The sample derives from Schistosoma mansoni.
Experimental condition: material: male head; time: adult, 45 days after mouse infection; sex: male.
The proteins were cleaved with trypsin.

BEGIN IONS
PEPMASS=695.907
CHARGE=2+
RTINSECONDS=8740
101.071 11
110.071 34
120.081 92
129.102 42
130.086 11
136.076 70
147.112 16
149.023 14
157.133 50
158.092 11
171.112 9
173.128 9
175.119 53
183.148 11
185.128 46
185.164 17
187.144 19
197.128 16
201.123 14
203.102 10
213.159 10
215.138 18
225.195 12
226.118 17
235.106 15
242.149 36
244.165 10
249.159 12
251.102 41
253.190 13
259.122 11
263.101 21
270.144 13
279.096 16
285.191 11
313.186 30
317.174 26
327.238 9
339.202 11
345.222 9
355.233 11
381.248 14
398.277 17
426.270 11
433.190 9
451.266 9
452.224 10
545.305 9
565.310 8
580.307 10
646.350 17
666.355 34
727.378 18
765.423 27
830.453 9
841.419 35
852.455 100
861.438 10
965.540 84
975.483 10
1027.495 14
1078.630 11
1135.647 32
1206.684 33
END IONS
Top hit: ALAGLLSVTLYNR
Confidence: secure
Other possibilities: none found
PTMs: none
Matched intensity: 54%
Backbone bonds with an ion: 10 of 12
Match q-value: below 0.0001
Protein: Proteasome subunit beta (G4VAQ6)
Protein's organism: Schistosoma mansoni
Order not shown by the fragments: A1-L2, Y11-N12
Peak assignments: 136.076 -> immonium Y | 157.133 -> a2 | 158.092 -> y1-NH3 | 171.112 -> internal-GL | 173.128 -> internal-LS-CO | 175.119 -> y1 | 185.128 -> b2 | 187.144 -> internal-TL-CO | 197.128 -> internal-TL-H2O | 201.123 -> internal-LS | 215.138 -> internal-TL | 242.149 -> internal-LAG | 285.191 -> a4 | 313.186 -> b4 | 355.233 -> internal-LAGL | 398.277 -> a5 | 426.270 -> b5 | 452.224 -> y3 | 565.310 -> y4 | 666.355 -> y5 | 765.423 -> y6 | 852.455 -> y7 | 965.540 -> y8 | 1078.630 -> y9 | 1135.647 -> y10 | 1206.684 -> y11